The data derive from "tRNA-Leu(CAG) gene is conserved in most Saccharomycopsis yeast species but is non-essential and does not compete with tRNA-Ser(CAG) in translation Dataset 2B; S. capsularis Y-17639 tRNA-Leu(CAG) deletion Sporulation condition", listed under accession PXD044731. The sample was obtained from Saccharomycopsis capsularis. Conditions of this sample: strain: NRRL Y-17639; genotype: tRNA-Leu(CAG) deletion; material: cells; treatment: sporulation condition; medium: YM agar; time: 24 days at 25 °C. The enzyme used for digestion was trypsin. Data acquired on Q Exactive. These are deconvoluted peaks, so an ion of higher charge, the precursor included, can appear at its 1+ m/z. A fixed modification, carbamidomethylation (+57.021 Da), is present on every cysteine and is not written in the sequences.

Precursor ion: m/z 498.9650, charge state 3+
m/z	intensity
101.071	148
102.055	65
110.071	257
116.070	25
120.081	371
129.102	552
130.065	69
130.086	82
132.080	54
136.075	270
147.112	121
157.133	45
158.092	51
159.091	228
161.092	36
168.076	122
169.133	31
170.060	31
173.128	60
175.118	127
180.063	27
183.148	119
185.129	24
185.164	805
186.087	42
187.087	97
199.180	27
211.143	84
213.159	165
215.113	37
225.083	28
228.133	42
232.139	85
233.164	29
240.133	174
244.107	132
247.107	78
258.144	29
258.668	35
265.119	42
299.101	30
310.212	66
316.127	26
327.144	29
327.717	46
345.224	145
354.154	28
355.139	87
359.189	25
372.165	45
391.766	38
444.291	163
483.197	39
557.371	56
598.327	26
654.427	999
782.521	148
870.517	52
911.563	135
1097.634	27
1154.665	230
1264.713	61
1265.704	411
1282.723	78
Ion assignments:
| m/z | ion |
|---|---|
| 175.118 | y1 +R |
| 232.139 | y2 +G |
| 345.224 | y3 +I |
| 444.291 | y4 +V |
| 557.371 | y5 +I |
| 654.427 | y6 +P |
| 327.717 | y6 2+ |
| 782.521 | y7 +K |
| 391.766 | y7 2+ |
| 911.563 | y8 +E |
| 1097.634 | y9 +W |
| 1154.665 | y10 +G |
| 1282.723 | y11 +Q |
| 213.159 | b2 +LV |
| 158.092 | y1-NH3 |
| 215.113 | y2-NH3 |
| 1264.713 | y11-H2O |
| 1265.704 | y11-NH3 |
| 185.164 | a2 |
| 183.148 | int. PI-CO |
| 186.087 | int. QG |
| 211.143 | int. PI |
| 228.133 | int. VQ |
| 240.133 | int. EK-H2O |
| 244.107 | int. GW |
| 258.144 | int. EK |
| 310.212 | int. PIV |
| 316.127 | int. WE |
| 372.165 | int. QGW |
| 101.071 | immonium Q |
| 102.055 | immonium E |
| 159.091 | immonium W |
Peptide call: LVQGWEKPIVIGR [0.99]
PTMs: none
Mass error: +0.9 ppm
Bonds covered: 11 of 12
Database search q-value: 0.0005
Precursor neutral mass: 1493.873 Da